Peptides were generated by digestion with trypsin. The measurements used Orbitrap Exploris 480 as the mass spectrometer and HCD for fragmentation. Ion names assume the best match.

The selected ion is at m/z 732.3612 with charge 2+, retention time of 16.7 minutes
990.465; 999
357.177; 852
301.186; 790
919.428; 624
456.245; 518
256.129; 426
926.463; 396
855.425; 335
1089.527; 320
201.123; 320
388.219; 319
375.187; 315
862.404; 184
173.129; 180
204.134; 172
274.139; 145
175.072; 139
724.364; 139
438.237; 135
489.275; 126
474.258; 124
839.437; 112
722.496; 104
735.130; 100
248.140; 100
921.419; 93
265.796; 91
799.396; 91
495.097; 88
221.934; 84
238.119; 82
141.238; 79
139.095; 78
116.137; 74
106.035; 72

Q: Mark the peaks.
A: {"204.134": "y2 +GK", "301.186": "y3 +P", "388.219": "y4 +S", "862.404": "y9", "919.428": "y10 +G", "990.465": "y11 +A", "1089.527": "y12 +V", "175.072": "b2 +SS", "274.139": "b3 +V", "375.187": "b4 +T", "474.258": "b5 +V", "855.425": "y10-CH4SO", "926.463": "y11-CH4SO", "256.129": "b3-H2O", "357.177": "b4-H2O", "456.245": "b5-H2O", "173.129": "int VT-CO", "201.123": "int VT"}

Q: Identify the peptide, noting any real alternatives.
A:
  SSVTVAGGAM[Oxidation]QASPGK - very high, 99%